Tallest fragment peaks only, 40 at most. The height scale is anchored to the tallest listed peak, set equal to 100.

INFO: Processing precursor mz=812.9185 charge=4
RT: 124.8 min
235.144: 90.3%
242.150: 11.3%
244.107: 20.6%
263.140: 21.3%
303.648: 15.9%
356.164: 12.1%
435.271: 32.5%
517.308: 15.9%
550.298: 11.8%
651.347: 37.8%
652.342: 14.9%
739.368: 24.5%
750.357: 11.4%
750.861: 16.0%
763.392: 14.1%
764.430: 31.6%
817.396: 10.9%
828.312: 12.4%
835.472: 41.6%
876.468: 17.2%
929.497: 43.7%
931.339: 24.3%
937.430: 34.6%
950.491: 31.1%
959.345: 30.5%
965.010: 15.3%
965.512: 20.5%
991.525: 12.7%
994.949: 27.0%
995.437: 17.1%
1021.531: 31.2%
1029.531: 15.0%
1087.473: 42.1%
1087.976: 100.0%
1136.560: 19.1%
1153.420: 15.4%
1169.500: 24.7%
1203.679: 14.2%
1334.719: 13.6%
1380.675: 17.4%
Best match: QLMVYEALGWEAPAFAHMTLIINSETGKK
Assignment confidence: 90%
Other candidates: nothing close
Mods: none; Elemental formula: C148H230N36O42S2; Calculated mass: 3247.6410 Da; Share of listed intensity explained: 20%; Bond coverage: 8 of 28; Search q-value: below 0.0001; Observed mass: 3247.645 Da
Matched peaks: 763.392 [y7], 876.468 [y8], 1203.679 [y11], 1334.719 [y12], 929.497 [y17^2], 965.010 [y18^2], 1029.531 [y19^2], 242.150 [b2], 1380.675 [y25-NH3^2], 356.164 [b3-NH3], 817.396 [b7-H2O], 965.512 [y18^2 iso1]

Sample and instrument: The sample originates from Streptococcus mutans serotype C. The sample: material: cytoplasmic membrane; medium: Terleckyj defined medium; genotype: sfp deletion. Protease: trypsin. Instrument | Q Exactive HF.